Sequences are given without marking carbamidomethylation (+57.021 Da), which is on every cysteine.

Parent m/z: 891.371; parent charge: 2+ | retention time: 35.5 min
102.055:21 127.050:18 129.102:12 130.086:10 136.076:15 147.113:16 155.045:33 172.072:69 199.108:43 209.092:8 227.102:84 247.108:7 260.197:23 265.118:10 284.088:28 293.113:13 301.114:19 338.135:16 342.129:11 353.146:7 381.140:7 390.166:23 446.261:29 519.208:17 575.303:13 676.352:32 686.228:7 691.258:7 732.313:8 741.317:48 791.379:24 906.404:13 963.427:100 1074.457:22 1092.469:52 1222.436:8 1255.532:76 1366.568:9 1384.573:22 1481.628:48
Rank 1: GNEPEYEGDDTEGELK
Match confidence: secure, 99%
Share of listed intensity explained: 93%
Protein match: Mitogen-activated protein kinase kinase kinase 4 (MAP3K4, Q9Y6R4)
Location: 437-452
Species: Homo sapiens
Precursor neutral mass: 1780.727 Da
Order not fixed by the main ion series: G1-N2, G13-E14
Fragment assignments:
102.055 21 immonium E
127.050 18 ?
129.102 12 y1-H2O
130.086 10 y1-NH3
136.076 15 immonium Y
147.113 16 y1
155.045 33 b2-NH3
172.072 69 b2
199.108 43 internal EP-CO
209.092 8 internal EP-H2O
227.102 84 internal EP
247.108 7 ?
260.197 23 y2
265.118 10 internal EY-CO
284.088 28 b3-NH3
293.113 13 internal EY
301.114 19 b3
338.135 16 ?
342.129 11 ?
353.146 7 ?
381.140 7 b4-NH3
390.166 23 internal PEY
446.261 29 y4
519.208 17 internal EPEY
575.303 13 y5
676.352 32 y6
686.228 7 ?
691.258 7 internal PEYEGD
732.313 8 y13-H2O^2+
741.317 48 y13^2+
791.379 24 y7
906.404 13 y8
963.427 100 y9
1074.457 22 y10-H2O
1092.469 52 y10
1222.436 8 ?
1255.532 76 y11
1366.568 9 y12-H2O
1384.573 22 y12
1481.628 48 y13

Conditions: The sample is from Homo sapiens. Recorded for this sample: material: T lymphocyte nuclei; extract: TiO2 phosphopeptide enrichment; silac mix: resting vs IL-2 stimulated 5 min. Digestion was done with trypsin. The method of fragmentation was HCD.